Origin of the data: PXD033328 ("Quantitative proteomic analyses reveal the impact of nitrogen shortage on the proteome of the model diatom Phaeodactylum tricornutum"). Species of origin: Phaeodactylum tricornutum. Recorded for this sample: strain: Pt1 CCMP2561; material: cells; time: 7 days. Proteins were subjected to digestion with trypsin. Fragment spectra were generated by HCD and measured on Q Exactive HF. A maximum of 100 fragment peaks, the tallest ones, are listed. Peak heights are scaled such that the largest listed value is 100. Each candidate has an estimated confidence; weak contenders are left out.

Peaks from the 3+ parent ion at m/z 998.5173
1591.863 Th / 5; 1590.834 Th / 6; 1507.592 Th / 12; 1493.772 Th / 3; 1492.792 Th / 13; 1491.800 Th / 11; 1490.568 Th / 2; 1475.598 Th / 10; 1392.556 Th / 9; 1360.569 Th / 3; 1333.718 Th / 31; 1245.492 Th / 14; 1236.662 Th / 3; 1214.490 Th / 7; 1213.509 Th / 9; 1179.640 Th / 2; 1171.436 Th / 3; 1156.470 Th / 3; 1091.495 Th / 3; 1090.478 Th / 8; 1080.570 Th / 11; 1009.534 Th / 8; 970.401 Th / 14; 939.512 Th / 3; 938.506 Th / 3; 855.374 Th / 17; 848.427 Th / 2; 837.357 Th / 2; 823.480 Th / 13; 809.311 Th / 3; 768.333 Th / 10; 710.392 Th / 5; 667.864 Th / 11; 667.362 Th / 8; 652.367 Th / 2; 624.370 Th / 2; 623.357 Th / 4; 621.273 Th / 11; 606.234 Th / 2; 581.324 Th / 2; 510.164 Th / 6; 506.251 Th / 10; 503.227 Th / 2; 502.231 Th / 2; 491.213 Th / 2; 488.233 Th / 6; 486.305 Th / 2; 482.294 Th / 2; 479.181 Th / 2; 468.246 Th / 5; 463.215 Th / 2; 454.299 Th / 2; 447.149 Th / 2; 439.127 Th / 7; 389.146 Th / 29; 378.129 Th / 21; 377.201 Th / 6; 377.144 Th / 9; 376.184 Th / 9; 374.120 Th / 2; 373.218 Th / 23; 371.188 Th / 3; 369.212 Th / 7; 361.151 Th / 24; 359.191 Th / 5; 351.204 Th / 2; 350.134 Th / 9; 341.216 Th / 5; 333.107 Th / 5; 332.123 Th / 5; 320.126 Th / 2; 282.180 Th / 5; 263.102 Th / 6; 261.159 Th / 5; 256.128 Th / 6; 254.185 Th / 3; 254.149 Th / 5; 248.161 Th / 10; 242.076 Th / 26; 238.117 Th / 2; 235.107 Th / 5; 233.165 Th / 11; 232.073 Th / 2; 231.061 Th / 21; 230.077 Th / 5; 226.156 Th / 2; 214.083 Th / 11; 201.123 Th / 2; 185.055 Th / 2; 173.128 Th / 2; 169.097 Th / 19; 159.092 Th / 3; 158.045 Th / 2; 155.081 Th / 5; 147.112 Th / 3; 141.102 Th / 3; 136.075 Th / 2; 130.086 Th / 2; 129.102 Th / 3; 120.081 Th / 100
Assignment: LSPAIGELAC[Carbamidomethyl]YDIVGTPGVAADLSHIPTR (firm)
Modified residues: carbamidomethylation on C10; Elemental formula: C132H213N35O42S; Precursor error: -0.9 ppm; Share of listed intensity explained: 23%; Bonds covered: 16 of 28; From protein: malate dehydrogenase (MDH, B7GEG9); Residues whose order the peaks leave open: L1-S2, P3-A4, G6-I13, G15-T16, P27-R29
What each peak is: 136.075 -> Imm-Y, 173.128 -> a_2, 201.123 -> b_2, 341.216 -> a_4, 351.204 -> b_4-H2O, 369.212 -> b_4, 373.218 -> y_3, 454.299 -> a_5, 482.294 -> b_5, 486.305 -> y_4, 581.324 -> y_11-H2O²⁺, 623.357 -> y_5, 667.362 -> y_13²⁺, 667.864 -> y_13²⁺ iso1, 710.392 -> y_6, 823.480 -> y_7, 938.506 -> y_8, 939.512 -> y_8 iso1, 1009.534 -> y_9, 1080.570 -> y_10, 1179.640 -> y_11, 1236.662 -> y_12, 1333.718 -> y_13, 1491.800 -> y_15, 1492.792 -> y_15 iso1, 1590.834 -> y_16